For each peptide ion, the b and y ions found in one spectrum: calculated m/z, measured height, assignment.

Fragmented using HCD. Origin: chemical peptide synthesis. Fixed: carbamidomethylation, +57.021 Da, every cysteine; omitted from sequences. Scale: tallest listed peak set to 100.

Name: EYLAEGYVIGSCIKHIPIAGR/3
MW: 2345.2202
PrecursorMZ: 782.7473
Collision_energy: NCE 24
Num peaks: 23
175.12 2 y1
293.11 37 b2
406.20 19 b3
477.23 9 b4
513.31 32 y5
582.84 2 y10++
606.28 7 b5
654.86 27 y12++
663.30 2 b6
711.41 30 y13++
760.94 40 y14++
763.46 7 y7
826.36 4 b7
842.47 16 y15++
860.92 3 b15++
870.98 100 y16++
917.46 9 b16++
925.43 4 b8
935.50 69 y17++
971.02 81 y18++
1027.56 35 y19++
1038.51 2 b9
1308.72 3 y12

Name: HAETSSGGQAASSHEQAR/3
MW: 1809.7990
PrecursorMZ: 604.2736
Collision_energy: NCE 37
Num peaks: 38
175.12 18 y1
209.10 74 b2
246.16 12 y2
320.66 25 y5++
335.64 7 b7++
338.15 11 b3
364.15 18 b8++
374.21 29 y3
407.69 18 y7++
428.18 6 b9++
439.19 8 b4
443.21 14 y8++
463.70 13 b10++
478.73 10 y9++
503.26 47 y4
526.23 12 b5
542.76 3 y10++
571.27 5 y11++
599.78 5 y12++
613.26 16 b6
640.32 37 y5
643.30 7 y13++
670.28 25 b7
686.81 5 y14++
727.35 50 y6
737.34 3 y15++
801.86 5 y16++
814.38 100 y7
855.36 25 b9
885.42 76 y8
926.40 13 b10
956.45 57 y9
997.43 5 b11
1084.51 4 y10
1141.53 6 y11
1198.56 10 y12
1285.59 7 y13
1372.62 3 y14

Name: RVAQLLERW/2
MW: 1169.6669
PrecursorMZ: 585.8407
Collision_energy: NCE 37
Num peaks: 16
205.10 37 y1
256.18 6 b2
284.68 7 b5++
327.21 10 b3
361.20 56 y2
455.27 52 b4
483.80 46 b8++
490.24 6 y3
568.36 82 b5
603.32 11 y4
681.44 59 b6
716.41 19 y5
810.48 100 b7
844.47 14 y6
915.50 74 y7
1014.57 46 y8